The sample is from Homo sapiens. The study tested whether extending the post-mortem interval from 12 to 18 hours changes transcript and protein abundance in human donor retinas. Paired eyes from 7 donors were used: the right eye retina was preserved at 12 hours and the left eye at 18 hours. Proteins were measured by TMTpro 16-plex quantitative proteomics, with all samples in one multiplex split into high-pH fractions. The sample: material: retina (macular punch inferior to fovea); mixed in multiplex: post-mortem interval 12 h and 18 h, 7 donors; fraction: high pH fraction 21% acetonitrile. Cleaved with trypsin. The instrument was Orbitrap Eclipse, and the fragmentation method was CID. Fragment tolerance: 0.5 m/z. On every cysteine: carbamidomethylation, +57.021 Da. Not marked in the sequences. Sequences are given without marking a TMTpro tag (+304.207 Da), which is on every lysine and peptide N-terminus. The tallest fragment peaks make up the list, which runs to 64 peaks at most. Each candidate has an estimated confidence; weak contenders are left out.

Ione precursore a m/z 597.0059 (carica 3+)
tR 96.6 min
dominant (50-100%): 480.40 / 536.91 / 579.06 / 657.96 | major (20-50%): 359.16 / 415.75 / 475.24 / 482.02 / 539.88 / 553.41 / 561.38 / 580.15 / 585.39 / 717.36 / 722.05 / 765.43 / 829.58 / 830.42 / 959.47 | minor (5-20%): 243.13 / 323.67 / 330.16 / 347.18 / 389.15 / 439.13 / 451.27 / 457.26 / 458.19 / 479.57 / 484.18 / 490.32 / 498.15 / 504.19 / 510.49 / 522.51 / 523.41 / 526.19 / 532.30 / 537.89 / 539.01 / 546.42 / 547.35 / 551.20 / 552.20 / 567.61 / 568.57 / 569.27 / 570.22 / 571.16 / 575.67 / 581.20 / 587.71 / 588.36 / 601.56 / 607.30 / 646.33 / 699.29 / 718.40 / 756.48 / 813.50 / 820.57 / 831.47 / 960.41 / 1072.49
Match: NVQALEIELQSQL
Certainty: 0.98
Formula: C72[13C]7H134N18[15N]2O26 | Backbone bonds with an ion: 8 of 12 | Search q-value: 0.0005 | Protein match: Keratin, type I cytoskeletal 10 (KRT10, P13645) | Precursor neutral mass: 1787.996 Da | Order taken from the database: N1-Q3, A4-E6
Peaks accounted for: 347.18 is y3, 475.24 is y4, 588.36 is y5, 646.33 is b3, 323.67 is b3++, 480.40 is b6++, 536.91 is b7++, 601.56 is b8++, 657.96 is b9++, 722.05 is b10++, 765.43 is b11++, 829.58 is b12++, 243.13 is y2-NH3, 330.16 is y3-NH3, 458.19 is y4-NH3, 756.48 is b11-H2O++, 820.57 is b12-H2O++, 490.32 is a2, 415.75 is b5++ or y7++, 717.36 is y6 or b4, 830.42 is y7 or b5, 959.47 is y8 or b6